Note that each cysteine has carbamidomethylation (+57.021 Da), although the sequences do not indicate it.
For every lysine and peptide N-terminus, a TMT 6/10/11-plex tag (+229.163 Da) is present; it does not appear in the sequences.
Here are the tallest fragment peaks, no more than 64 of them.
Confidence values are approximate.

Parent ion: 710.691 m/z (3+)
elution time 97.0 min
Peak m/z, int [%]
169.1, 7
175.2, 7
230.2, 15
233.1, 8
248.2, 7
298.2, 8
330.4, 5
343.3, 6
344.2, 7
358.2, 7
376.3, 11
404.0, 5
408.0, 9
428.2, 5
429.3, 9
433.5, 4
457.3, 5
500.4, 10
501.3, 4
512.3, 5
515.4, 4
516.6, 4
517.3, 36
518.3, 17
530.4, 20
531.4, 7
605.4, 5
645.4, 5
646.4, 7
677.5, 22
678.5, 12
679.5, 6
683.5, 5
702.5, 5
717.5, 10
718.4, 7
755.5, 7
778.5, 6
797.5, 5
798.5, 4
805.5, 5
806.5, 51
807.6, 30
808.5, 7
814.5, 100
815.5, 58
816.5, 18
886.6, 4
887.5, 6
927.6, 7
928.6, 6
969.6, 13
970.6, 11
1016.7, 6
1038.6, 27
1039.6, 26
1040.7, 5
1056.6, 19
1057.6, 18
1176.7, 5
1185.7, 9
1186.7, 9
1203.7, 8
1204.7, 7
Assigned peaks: 175.2 [y1] | 330.4 [a1] | 358.2 [b1] | 408.0 [y8 2+] | 429.3 [b2] | 500.4 [y5-NH3] | 501.3 [y5-NH3 M+1] | 512.3 [b3-H2O] | 517.3 [y5] | 518.3 [y5 M+1] | 530.4 [b3] | 531.4 [b3 M+1] | 646.4 [y6] | 677.5 [b4] | 678.5 [b4 M+1] | 717.5 [y7] | 778.5 [a5] | 797.5 [y8-NH3] | 806.5 [b5] | 814.5 [y8] | 815.5 [y8 M+1] | 927.6 [y9] | 969.6 [b6] | 1038.6 [b7-H2O] | 1056.6 [b7] | 1185.7 [b8-H2O] | 1203.7 [b8] | 1204.7 [b8 M+1]
Candidates, best first:
1) QATFEYSFIPAEPMGGR [very high]
PTMs: only the fixed ones | Molecular formula: C94[13C]4H145N22[15N]O28S | Calculated mass: 2129.0455 Da | Bond coverage: 13 of 16 | Taxon: Homo sapiens | Measured neutral mass: 2129.051 Da

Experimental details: This one is from Homo sapiens. The protease here was trypsin. Instrument = Orbitrap Fusion; fragmentation = HCD. The fragment scans are low resolution (about ±0.5 m/z).